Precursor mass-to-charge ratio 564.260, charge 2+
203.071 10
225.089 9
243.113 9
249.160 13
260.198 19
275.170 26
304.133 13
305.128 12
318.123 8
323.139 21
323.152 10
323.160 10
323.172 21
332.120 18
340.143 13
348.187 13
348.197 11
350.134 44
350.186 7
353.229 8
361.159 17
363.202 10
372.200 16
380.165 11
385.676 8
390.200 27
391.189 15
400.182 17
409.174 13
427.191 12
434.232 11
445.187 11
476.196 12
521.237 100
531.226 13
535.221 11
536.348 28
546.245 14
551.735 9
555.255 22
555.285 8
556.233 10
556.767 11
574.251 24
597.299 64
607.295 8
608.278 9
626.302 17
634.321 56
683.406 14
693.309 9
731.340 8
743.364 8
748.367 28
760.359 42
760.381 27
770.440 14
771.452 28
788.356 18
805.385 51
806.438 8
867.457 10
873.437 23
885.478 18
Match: [Formyl]-FFGNLMDAGK (0.75)
Measured neutral mass: 1126.505 Da
Interpreted peaks:
y3 275.170
y4 390.200
y5 521.237
y6 634.321
y7 748.367
y8 805.385
b2 323.139
b3 380.165
b5 607.295
y7-NH3 731.340
y8-NH3 788.356
b2-H2O 305.128
b4-H2O 476.196
precursor-H2O²⁺ 555.255

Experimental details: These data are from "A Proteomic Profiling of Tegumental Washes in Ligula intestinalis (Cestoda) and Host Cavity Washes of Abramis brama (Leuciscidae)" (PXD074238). The sample: extract: PBS wash with protease inhibitors. The peptides come from proteins digested with trypsin. The data come from timsTOF Pro.